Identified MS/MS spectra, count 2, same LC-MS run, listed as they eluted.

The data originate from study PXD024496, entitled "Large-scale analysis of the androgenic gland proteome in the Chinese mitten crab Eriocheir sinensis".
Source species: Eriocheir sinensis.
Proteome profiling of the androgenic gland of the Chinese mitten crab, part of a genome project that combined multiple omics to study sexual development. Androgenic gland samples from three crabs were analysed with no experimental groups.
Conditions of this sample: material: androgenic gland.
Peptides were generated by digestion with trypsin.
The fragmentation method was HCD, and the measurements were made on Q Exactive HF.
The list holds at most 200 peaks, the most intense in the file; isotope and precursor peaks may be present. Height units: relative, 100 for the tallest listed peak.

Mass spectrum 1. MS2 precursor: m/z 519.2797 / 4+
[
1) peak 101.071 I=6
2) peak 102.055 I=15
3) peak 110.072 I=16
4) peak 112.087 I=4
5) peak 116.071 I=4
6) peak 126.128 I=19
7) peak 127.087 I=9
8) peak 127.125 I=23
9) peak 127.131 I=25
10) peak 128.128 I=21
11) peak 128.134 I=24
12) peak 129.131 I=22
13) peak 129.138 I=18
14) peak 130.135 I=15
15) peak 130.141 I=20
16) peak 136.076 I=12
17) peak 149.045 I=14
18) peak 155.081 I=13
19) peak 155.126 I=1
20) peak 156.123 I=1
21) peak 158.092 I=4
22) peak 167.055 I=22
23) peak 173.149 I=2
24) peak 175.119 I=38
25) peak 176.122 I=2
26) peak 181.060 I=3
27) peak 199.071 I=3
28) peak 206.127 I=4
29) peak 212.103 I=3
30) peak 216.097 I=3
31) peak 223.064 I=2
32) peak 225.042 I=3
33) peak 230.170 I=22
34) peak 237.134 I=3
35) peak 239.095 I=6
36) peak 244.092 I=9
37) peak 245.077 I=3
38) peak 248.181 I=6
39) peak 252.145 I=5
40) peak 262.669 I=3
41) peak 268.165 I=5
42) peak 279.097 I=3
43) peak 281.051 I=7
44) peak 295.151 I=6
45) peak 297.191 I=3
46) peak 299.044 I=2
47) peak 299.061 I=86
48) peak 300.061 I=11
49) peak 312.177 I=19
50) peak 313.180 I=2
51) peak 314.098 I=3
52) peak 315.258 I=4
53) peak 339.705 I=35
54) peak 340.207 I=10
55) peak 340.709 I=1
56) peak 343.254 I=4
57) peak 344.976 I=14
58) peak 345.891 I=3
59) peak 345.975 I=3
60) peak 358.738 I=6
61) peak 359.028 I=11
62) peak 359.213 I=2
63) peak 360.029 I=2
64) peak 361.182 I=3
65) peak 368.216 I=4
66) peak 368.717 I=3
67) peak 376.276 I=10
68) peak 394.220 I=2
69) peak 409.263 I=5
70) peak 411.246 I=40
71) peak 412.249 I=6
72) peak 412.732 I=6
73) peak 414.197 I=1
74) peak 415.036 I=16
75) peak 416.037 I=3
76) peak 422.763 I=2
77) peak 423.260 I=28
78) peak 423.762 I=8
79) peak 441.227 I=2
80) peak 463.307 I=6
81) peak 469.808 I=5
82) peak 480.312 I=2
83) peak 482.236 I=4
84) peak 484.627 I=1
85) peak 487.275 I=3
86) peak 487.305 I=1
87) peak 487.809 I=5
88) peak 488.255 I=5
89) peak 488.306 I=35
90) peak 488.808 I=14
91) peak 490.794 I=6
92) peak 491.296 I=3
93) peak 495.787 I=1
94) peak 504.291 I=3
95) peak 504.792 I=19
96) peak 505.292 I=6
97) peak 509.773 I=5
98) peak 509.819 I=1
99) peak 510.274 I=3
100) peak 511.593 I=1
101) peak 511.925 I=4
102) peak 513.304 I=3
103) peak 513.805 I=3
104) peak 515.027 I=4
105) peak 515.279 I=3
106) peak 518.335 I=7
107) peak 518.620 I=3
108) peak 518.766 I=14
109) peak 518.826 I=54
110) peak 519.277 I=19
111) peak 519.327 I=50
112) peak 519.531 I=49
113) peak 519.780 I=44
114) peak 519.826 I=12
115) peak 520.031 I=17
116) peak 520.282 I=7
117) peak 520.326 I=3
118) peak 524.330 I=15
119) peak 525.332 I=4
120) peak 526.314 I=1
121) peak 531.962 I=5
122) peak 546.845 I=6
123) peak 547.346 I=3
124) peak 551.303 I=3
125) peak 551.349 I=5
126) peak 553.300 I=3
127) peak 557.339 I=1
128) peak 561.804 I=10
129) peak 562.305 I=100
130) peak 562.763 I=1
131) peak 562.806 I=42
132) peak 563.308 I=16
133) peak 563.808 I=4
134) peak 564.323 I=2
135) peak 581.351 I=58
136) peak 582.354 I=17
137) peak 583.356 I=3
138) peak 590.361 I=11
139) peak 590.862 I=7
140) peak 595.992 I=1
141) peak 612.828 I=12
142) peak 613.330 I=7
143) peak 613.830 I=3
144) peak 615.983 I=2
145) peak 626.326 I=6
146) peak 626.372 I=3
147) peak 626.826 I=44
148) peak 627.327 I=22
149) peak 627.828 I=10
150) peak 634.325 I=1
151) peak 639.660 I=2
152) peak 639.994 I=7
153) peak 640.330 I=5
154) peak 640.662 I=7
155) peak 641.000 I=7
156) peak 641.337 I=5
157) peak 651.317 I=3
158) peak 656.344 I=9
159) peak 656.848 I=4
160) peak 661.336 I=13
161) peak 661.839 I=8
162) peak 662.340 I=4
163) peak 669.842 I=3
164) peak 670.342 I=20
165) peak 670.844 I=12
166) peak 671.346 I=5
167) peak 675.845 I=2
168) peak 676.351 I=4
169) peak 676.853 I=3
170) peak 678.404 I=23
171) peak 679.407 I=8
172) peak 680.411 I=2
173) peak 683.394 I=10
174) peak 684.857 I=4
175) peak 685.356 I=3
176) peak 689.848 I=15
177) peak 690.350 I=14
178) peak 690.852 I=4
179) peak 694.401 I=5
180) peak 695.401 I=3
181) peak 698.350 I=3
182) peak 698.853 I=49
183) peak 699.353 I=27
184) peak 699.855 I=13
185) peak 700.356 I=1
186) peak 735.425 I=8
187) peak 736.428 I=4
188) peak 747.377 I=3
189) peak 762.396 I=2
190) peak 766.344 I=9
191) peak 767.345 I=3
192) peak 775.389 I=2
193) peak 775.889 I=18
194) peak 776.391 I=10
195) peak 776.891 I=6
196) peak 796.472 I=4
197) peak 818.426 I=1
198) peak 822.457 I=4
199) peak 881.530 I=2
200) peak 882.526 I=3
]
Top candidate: [+229.1629]-K[+229.1629]EEYDESGPGIVHR
Confidence: 99%
Monoisotopic mass: 2073.0897 Da
Intensity explained: 58%
Precursor neutral mass: 2073.090 Da
Cleavage: one end was not made by the enzyme
Order not fixed by the main ion series: K1-E2
Ion assignments: 102.06 (imm(E)), 110.07 (imm(H)), 112.09 (imm(R-NH3)), 126.13 (tag reporter), 127.09 (int. GP-CO), 127.13 (tag reporter), 127.13 (tag reporter), 128.13 (tag reporter), 128.13 (tag reporter), 129.13 (tag reporter), 129.14 (tag reporter), 130.14 (tag reporter), 130.14 (tag reporter), 136.08 (imm(Y)), 155.08 (int. GP), 158.09 (y1-NH3), 175.12 (y1), 176.12 (y1 isotope), 206.13 (y3++), 212.10 (int. GPG), 230.17 (intact tag), 237.13 (int. VH), 245.08 (int. DE), 262.67 (y4++), 268.17 (int. PGI), 279.10 (int. YD), 295.15 (y2-NH3), 312.18 (y2), 313.18 (y2 isotope), 339.71 (y6++), 340.21 (y6++ isotope), 340.71 (y6++ 2nd isotope), 358.74 (b2++), 368.22 (y7++), 368.72 (y7++ isotope), 394.22 (y3-NH3), 411.25 (y3), 412.25 (y3 isotope), 423.26 (b3++), 423.76 (b3++ isotope), 495.79 (b4-H2O++), 504.29 (int. PGIVH), 504.79 (b4++), 505.29 (b4++ isotope), 515.03 (prec-NH3++++), 515.28 (prec-NH3++++ isotope), 519.28 (prec++++), 524.33 (y4), 525.33 (y4 isotope), 553.30 (b5-H2O++), 562.31 (b5++), 562.81 (b5++ isotope), 563.31 (b5++ 2nd isotope), 563.81 (b5++ 3rd isotope), 564.32 (y5-NH3), 581.35 (y5), 582.35 (y5 isotope), 583.36 (y5 2nd isotope), 626.83 (b6++), 627.33 (b6++ isotope), 627.83 (b6++ 2nd isotope), 661.34 (b7-H2O++), 661.84 (b7-H2O++ isotope), 662.34 (b7-H2O++ 2nd isotope), 670.34 (b7++), 670.84 (b7++ isotope), 671.35 (b7++ 2nd isotope), 678.40 (y6), 679.41 (y6 isotope), 680.41 (y6 2nd isotope), 689.85 (b8-H2O++), 690.35 (b8-H2O++ isotope), 690.85 (b8-H2O++ 2nd isotope), 698.85 (b8++), 699.35 (b8++ isotope), 699.86 (b8++ 2nd isotope), 700.36 (b8++ 3rd isotope), 735.43 (y7), 736.43 (y7 isotope), 747.38 (b9++), 775.89 (b10++), 776.39 (b10++ isotope), 776.89 (b10++ 2nd isotope), 822.46 (y8)

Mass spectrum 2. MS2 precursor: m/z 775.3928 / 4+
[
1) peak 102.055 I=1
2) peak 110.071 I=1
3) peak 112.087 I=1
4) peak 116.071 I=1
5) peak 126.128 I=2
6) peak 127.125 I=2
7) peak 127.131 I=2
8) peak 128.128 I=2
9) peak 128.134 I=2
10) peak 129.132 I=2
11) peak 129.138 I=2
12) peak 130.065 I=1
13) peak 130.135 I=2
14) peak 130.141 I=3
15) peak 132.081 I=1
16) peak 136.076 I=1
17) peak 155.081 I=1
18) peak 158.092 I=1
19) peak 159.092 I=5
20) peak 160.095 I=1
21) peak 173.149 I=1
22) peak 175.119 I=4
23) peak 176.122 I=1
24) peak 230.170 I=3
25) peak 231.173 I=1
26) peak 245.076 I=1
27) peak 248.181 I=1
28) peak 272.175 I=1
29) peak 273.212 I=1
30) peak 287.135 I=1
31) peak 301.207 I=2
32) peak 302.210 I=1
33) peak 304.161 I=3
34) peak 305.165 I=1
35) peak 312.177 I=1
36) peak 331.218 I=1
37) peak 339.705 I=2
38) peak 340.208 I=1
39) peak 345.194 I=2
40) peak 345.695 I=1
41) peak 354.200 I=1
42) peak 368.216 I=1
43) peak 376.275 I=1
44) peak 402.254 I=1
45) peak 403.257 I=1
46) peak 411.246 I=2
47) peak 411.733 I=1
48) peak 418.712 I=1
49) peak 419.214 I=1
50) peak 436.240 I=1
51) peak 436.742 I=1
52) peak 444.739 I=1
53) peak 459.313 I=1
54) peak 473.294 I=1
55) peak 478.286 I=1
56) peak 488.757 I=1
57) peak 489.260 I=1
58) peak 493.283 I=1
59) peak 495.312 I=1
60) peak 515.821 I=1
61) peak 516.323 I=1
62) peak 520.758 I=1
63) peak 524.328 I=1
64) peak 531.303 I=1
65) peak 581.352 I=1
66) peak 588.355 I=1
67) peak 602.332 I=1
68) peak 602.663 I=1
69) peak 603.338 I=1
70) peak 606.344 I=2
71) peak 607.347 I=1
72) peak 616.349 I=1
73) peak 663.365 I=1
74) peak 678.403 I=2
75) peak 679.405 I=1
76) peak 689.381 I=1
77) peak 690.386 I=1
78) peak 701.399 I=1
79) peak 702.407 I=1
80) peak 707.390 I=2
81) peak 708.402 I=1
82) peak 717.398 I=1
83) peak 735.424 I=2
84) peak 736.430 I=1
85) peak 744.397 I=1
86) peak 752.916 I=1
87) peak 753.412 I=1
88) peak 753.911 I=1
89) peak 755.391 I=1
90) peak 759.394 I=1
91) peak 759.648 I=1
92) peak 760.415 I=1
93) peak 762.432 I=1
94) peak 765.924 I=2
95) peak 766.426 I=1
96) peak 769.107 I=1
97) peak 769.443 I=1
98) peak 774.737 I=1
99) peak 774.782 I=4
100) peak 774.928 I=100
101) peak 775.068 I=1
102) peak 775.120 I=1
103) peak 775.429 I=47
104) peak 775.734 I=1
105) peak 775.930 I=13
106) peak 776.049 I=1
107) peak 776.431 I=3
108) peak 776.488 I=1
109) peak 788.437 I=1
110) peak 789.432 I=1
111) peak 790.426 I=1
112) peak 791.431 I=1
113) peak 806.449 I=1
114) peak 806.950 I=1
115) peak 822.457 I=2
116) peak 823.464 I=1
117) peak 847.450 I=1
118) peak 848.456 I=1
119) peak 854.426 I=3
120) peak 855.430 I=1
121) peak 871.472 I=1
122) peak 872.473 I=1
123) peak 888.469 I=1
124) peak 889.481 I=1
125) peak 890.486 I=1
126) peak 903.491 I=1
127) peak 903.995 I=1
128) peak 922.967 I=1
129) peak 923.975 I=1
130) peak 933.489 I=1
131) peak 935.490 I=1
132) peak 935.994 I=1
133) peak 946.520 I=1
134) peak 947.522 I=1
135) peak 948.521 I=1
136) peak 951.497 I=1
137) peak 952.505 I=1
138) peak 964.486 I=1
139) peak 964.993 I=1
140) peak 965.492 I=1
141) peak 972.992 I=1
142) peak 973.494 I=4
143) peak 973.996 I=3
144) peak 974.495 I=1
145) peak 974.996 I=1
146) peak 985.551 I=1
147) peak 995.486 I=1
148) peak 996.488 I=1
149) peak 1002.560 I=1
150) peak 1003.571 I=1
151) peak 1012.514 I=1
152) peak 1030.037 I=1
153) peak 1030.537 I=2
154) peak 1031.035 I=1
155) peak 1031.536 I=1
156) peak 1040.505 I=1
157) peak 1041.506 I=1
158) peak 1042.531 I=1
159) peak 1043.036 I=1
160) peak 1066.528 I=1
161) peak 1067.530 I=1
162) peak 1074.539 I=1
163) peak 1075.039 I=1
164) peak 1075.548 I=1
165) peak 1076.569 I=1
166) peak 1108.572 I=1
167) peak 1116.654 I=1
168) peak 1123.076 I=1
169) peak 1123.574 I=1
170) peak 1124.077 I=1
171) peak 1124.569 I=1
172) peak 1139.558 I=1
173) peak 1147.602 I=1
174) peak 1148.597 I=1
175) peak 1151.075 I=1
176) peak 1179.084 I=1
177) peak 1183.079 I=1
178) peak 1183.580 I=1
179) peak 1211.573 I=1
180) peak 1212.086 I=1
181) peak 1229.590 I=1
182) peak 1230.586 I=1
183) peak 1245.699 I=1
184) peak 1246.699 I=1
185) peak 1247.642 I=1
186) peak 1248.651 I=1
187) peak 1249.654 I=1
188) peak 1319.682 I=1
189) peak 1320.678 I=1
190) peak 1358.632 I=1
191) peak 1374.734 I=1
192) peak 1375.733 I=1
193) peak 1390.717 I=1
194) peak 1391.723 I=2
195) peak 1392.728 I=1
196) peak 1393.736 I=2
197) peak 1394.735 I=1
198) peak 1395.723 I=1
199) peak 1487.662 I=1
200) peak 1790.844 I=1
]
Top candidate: [+229.1629]-TFQTM[+15.9949]WITK[+229.1629]EEYDESGPGIVHR
Confidence: 99%
Monoisotopic mass: 3097.5585 Da
Intensity explained: 29%
Precursor neutral mass: 3097.542 Da
Cleavage: one end was not made by the enzyme
Order not fixed by the main ion series: none
Ion assignments: 102.06 (imm(E)), 110.07 (imm(H)), 112.09 (imm(R-NH3)), 126.13 (tag reporter), 127.13 (tag reporter), 127.13 (tag reporter), 128.13 (tag reporter), 128.13 (tag reporter), 129.13 (tag reporter), 129.14 (tag reporter), 130.14 (tag reporter), 130.14 (tag reporter), 136.08 (imm(Y)), 155.08 (int. GP), 158.09 (y1-NH3), 159.09 (imm(W)), 160.10 (imm(W) isotope), 175.12 (y1), 176.12 (y1 isotope), 230.17 (intact tag), 231.17 (intact tag isotope), 245.08 (int. DE), 312.18 (y2), 331.22 (b1), 339.71 (y6++), 340.21 (y6++ isotope), 368.22 (y7++), 411.25 (y3), 411.73 (y8++), 459.31 (int. TK[+229.1629]), 478.29 (b2), 524.33 (y4), 581.35 (y5), 588.36 (int. TK[+229.1629]E), 606.34 (b3), 607.35 (b3 isotope), 616.35 (int. K[+229.1629]EE), 678.40 (y6), 679.41 (y6 isotope), 689.38 (b4-H2O), 690.39 (b4-H2O isotope), 707.39 (b4), 717.40 (int. TK[+229.1629]EE), 735.42 (y7), 736.43 (y7 isotope), 759.39 (prec-CH4SO++++), 759.65 (prec-CH4SO++++ isotope), 790.43 (b5-CH4SO), 791.43 (b5-CH4SO isotope), 806.45 (b9++), 806.95 (b9++ isotope), 822.46 (y8), 823.46 (y8 isotope), 854.43 (b5), 855.43 (b5 isotope), 922.97 (y14++), 933.49 (y9-H2O), 935.49 (b11++), 935.99 (b11++ isotope), 951.50 (y9), 952.51 (y9 isotope), 964.49 (y15-H2O++), 964.99 (y15-H2O++ isotope), 965.49 (y15-H2O++ 2nd isotope), 973.49 (y15++), 974.00 (y15++ isotope), 974.50 (y15++ 2nd isotope), 975.00 (y15++ 3rd isotope), 1012.51 (a6), 1030.04 (y16++), 1030.54 (y16++ isotope), 1031.04 (y16++ 2nd isotope), 1031.54 (y16++ 3rd isotope), 1040.51 (b6), 1041.51 (b6 isotope), 1066.53 (y10), 1067.53 (y10 isotope), 1074.54 (b13++), 1075.04 (b13++ isotope), 1075.55 (b13++ 2nd isotope), 1123.08 (y17++), 1123.57 (y17++ isotope), 1124.08 (y17++ 2nd isotope), 1124.57 (y17++ 3rd isotope), 1211.57 (y11-H2O), 1229.59 (y11), 1230.59 (y11 isotope), 1358.63 (y12), 1487.66 (y13)